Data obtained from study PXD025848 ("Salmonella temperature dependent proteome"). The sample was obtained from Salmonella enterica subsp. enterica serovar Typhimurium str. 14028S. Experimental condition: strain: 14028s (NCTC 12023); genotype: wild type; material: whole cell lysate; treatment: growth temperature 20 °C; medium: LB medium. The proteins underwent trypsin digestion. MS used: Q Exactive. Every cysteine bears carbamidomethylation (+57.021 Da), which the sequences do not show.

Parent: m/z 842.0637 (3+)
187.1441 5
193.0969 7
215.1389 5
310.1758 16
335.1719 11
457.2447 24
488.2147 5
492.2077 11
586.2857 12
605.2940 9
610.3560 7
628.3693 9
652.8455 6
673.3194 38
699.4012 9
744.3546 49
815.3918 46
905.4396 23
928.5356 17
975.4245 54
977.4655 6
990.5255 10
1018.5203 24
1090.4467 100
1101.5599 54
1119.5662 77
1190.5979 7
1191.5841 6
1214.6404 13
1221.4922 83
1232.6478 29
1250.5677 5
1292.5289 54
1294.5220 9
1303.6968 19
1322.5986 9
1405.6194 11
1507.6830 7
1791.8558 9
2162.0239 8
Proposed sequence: AAGYELGKDITLAMDCAASEFYK, 99%
Monoisotopic mass: 2523.1662 Da; Explained intensity: 86%; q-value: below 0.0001; Order taken from the database: A1-Y4, G7-D9, Y22-K23
Marked peaks: 1090.4467 -> y9, 1221.4922 -> y10, 1119.5662 -> b11, 975.4245 -> y8, 1101.5599 -> b11-H2O, 1292.5289 -> y11, 744.3546 -> y6, 815.3918 -> y7, 673.3194 -> y5, 1232.6478 -> b12, 1018.5203 -> b10, 457.2447 -> y3, 905.4396 -> b9, 1303.6968 -> b13, 310.1758 -> y2, 1214.6404 -> b12-H2O, 586.2857 -> y4, 492.2077 -> b5, 1405.6194 -> y12, 990.5255 -> a10, 605.2940 -> b6, 2162.0239 -> y19, 187.1441 -> int IT-CO, 488.2147 -> y8++, 215.1389 -> int IT